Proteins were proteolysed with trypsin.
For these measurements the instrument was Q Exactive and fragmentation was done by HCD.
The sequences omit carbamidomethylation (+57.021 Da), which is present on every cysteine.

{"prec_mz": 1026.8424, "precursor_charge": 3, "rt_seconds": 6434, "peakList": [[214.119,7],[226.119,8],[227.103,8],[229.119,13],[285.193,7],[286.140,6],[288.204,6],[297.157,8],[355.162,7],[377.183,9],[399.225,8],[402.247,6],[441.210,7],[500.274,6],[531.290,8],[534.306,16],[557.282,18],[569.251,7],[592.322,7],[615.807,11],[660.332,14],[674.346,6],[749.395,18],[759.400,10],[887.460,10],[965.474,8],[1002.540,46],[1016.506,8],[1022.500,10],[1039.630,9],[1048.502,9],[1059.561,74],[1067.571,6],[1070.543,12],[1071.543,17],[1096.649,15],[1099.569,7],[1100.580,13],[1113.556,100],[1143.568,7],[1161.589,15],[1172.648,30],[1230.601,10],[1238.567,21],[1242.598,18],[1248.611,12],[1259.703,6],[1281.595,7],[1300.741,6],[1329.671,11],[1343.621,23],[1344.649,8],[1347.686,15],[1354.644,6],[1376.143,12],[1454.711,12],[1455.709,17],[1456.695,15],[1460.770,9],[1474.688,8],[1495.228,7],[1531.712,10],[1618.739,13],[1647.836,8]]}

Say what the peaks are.
1113.556 (y9+); 557.282 (y9++); 1242.598 (y10+); 1347.686 (b11+); 1161.589 (b9+); 660.332 (y5+); 1618.739 (y14+); 229.119 (int(EV)); 1248.611 (b10+); 1329.671 (b11-H2O+); 615.807 (b10-H2O++); 759.400 (y6+); 887.460 (y7+); 1230.601 (b10-H2O+); 1531.712 (y13+); 1048.502 (b8+); 1460.770 (b12+); 1016.506 (y8+); 1474.688 (y12+); 531.290 (y4+); 227.103 (int(PE)); 569.251 (b4-NH3+); 1143.568 (b9-H2O+); 355.162 (int(PEQ)); 402.247 (y3+); 288.204 (y2+); 674.346 (b11++)

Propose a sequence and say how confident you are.
WVWNHPEVISVLSGMTEPEQVEENIR [almost certain, 99%]

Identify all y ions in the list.
y2, y3, y4, y5, y6, y7, y8, y9, y10, y12, y13 and y14.

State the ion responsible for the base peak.
m/z 1113.556 represents y9+, namely the last 9 residues (PEQVEENIR), charge 1+.

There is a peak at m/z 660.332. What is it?
Ion y5+ is the peak at m/z 660.332: the last 5 residues (EENIR), charge 1+.